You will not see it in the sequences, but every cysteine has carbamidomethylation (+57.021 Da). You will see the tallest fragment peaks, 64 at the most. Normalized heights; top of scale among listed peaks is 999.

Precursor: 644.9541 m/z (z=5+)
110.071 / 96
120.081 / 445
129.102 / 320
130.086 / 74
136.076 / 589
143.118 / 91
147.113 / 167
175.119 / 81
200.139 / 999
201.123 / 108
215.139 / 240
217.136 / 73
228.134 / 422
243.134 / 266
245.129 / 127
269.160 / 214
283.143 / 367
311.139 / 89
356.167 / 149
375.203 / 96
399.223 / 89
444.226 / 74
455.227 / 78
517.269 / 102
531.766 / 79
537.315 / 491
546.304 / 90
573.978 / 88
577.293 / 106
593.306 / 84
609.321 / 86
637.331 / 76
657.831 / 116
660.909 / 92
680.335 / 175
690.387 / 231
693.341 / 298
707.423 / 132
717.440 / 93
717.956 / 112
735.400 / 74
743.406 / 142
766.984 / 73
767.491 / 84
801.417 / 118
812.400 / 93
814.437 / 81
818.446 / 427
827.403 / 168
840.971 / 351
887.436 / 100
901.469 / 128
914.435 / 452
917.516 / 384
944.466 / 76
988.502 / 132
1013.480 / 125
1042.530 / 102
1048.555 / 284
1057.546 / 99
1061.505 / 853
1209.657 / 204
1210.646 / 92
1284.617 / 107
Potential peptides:
* LREFM[Oxidation]PPGLQELIPFVKPAPIDQEPSKK, 0.90
Mods: oxidation on M5 | Theoretical neutral mass: 3219.7366 Da | Precursor mass error: -0.8 ppm | Explained intensity: 20% | Backbone bonds with an ion: 10 of 27 | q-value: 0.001 | Residues whose order the peaks leave open: L1-F4, P14-K17, P18-K27
Interpreted peaks: 120.081 -> imm F, 129.102 -> y1-H2O, 130.086 -> y1-NH3, 147.113 -> y1, 444.226 -> b7 2+, 546.304 -> b4, 593.306 -> b10 2+, 657.831 -> b11 2+, 693.341 -> b5, 840.971 -> y15 2+, 887.436 -> b7, 944.466 -> b8, 1057.546 -> b9, 1209.657 -> y11

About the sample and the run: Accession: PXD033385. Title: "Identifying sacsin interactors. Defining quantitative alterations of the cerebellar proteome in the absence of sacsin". The study's record names Homo sapiens and Mus musculus. Sample details: strain: C57BL/6; material: cerebellum; genotype: Sacs knockout; extract: whole tissue lysate (8 M urea); method: Orbitrap Exploris 480. Protease: trypsin. MS2 fragmentation method: HCD.